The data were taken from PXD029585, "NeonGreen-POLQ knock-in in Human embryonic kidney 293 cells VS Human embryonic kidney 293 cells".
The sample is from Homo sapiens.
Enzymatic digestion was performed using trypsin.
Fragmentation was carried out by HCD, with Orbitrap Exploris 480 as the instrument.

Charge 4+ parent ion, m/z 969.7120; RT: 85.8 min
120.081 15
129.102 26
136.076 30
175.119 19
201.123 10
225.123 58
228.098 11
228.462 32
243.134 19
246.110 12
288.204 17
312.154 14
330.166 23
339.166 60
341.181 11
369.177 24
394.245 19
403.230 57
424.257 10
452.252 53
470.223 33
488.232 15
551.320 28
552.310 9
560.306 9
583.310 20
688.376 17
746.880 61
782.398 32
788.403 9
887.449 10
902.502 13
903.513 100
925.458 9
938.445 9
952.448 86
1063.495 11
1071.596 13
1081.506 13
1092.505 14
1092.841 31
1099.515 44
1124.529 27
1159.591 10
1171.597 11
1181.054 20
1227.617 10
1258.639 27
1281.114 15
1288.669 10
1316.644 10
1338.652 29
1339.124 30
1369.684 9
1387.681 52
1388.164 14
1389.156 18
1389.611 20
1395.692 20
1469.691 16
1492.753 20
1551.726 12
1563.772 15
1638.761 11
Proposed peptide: (+42.01)-SISGTLSSYYVDSIISHESEDAPPAKFPSGQYASSR
Certainty: 0.99
Modifications: acetylation on the N-terminus
Formula: C170H255N43O61
Precursor error: +0.4 ppm
Cleavages seen: 17 of 35
Protein match: Homeobox protein Hox-B9 (HOXB9, P17482)
Location: 2-37
Measured neutral mass: 3874.819 Da
Annotated peaks:
952.448 → y(9)
746.880 → y(14)²⁺
225.123 → b(2)-H2O
1099.515 → y(10)
470.223 → b(5)-H2O
782.398 → y(15)²⁺
1092.841 → y(30)³⁺+i
136.076 → immonium Y
1124.529 → y(21)²⁺
369.177 → b(4)-H2O
330.166 → b(3)
1181.054 → y(22)²⁺
1492.753 → y(14)
583.310 → b(6)-H2O
1395.692 → y(13)
394.245 → internal PPAK
243.134 → b(2)
175.119 → y(1)
1389.156 → b(26)²⁺
1469.691 → y(27)²⁺
120.081 → immonium F
488.232 → b(5)
1281.114 → y(24)²⁺
1563.772 → y(15)
1092.505 → y(30)³⁺
1388.164 → y(26)²⁺
312.154 → b(3)-H2O
1081.506 → y(10)-H2O
246.110 → internal SGT
228.098 → internal SGT-H2O
1063.495 → y(29)³⁺
1638.761 → b(31)-NH3²⁺
201.123 → internal IS
1227.617 → y(11)
938.445 → b(9)